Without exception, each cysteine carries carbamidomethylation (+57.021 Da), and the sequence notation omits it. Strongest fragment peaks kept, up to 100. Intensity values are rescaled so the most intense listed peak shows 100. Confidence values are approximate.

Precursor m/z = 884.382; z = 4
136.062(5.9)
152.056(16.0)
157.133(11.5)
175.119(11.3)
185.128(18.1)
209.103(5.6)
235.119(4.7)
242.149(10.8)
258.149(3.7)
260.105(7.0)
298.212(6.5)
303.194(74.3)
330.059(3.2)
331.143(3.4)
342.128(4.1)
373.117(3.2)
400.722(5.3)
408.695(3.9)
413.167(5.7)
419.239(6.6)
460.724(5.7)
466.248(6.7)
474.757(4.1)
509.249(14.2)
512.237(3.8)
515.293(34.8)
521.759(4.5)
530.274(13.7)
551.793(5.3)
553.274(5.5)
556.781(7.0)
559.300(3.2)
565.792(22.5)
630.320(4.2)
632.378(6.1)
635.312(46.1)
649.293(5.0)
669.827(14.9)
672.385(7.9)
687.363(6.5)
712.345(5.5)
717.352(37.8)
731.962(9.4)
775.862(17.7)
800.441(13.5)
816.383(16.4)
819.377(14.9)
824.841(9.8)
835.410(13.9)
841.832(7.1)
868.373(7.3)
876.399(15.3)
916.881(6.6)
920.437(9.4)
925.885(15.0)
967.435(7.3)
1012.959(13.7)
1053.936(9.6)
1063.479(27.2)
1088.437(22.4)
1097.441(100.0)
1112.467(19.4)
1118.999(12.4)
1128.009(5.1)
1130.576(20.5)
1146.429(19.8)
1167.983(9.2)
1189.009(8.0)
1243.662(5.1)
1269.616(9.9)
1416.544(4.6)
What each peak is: y1 +R at 175.119 | y4 +PDK at 515.293 | y4++ at 258.149 | y5 +D at 630.320 | y7 +GE at 816.383 | y7++ at 408.695 | y20++ at 1146.429 | b4 at 419.239 | b7 +PGV at 672.385 | b8 +Q at 800.441 | b8++ at 400.722 | b9++ +M at 466.248 | b10++ +Q at 530.274 | b11 +A at 1130.576 | b11++ at 565.792 | b12 +I at 1243.662 | y13-H3PO4 at 1416.544 | y15-H3PO4++ at 841.832 | y20-H3PO4++ at 1097.441 | b10-NH3++ at 521.759 | b11-H2O++ at 556.781 | internal MQA at 331.143 | internal PED at 342.128 | internal PEDA at 413.167 | internal PEDAV at 512.237 | internal PHAPGV at 559.300 | internal PEDAVH at 649.293
Ranking:
1. LPHAPGVQMQAIPEDAVHEDS(ph)GDEDGEDPDKR (fairly high, 90%)
Elemental formula: C143H221N42O59PS | Calculated monoisotopic mass: 3533.5042 Da | Intensity explained: 37% | Bond coverage: 11 of 31 | Protein: Histone deacetylase 2 (HDAC2, Q92769) | Residues: 374-405 | Species: Homo sapiens | Peptide ends: one end was not made by the enzyme

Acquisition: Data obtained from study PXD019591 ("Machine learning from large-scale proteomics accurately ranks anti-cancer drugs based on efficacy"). The biological material was derived from Homo sapiens. Experimental condition: material: cancer cell line. Digestion protease: trypsin. The instrument used was Q Exactive Plus.